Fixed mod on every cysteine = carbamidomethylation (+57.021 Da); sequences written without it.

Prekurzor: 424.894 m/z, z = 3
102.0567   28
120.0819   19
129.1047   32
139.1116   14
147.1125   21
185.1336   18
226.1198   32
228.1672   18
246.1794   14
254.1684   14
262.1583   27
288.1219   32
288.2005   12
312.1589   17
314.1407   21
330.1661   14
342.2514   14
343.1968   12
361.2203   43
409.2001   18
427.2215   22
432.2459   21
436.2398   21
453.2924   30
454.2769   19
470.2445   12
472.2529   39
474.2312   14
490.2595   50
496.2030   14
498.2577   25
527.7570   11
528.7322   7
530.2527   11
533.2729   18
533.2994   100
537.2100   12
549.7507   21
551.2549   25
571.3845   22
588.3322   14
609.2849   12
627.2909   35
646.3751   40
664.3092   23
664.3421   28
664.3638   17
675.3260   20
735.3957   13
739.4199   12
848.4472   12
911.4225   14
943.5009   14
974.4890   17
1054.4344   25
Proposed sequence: LSEPAEITDAVK
Confidence: 99%
Modifications: none | Chemical formula: C55H93N13O21 | Precursor neutral mass: 1271.660 Da | Residues the ladder does not order: L1-E3, D9-A10
Interpreted peaks:
102.0567   28 "unknown"
120.0819   19 "unknown"
129.1047   32 "unknown"
139.1116   14 "unknown"
147.1125   21 "y1"
185.1336   18 "unknown"
226.1198   32 "unknown"
228.1672   18 "unknown"
246.1794   14 "y2"
254.1684   14 "unknown"
262.1583   27 "unknown"
288.1219   32 "unknown"
288.2005   12 "unknown"
312.1589   17 "b3-18"
314.1407   21 "unknown"
330.1661   14 "b3"
342.2514   14 "unknown"
343.1968   12 "unknown"
361.2203   43 "unknown"
409.2001   18 "b4-18"
427.2215   22 "b4"
432.2459   21 "y4"
436.2398   21 "unknown"
453.2924   30 "unknown"
454.2769   19 "unknown"
470.2445   12 "unknown"
472.2529   39 "y9(2+)"
474.2312   14 "unknown"
490.2595   50 "unknown"
496.2030   14 "unknown"
498.2577   25 "b5"
527.7570   11 "unknown"
528.7322   7 "unknown"
530.2527   11 "unknown"
533.2729   18 "unknown"
533.2994   100 "y5"
537.2100   12 "unknown"
549.7507   21 "unknown"
551.2549   25 "unknown"
571.3845   22 "unknown"
588.3322   14 "unknown"
609.2849   12 "b6-18"
627.2909   35 "b6"
646.3751   40 "y6"
664.3092   23 "unknown"
664.3421   28 "unknown"
664.3638   17 "unknown"
675.3260   20 "unknown"
735.3957   13 "unknown"
739.4199   12 "unknown"
848.4472   12 "unknown"
911.4225   14 "unknown"
943.5009   14 "y9"
974.4890   17 "unknown"
1054.4344   25 "unknown"

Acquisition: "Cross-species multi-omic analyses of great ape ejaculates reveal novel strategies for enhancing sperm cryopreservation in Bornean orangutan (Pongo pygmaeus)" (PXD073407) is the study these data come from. The study's record names Pan troglodytes and Pongo pygmaeus. Experimental condition: material: seminal plasma. Digestion protease: trypsin. The mass spectrometer was Orbitrap Fusion.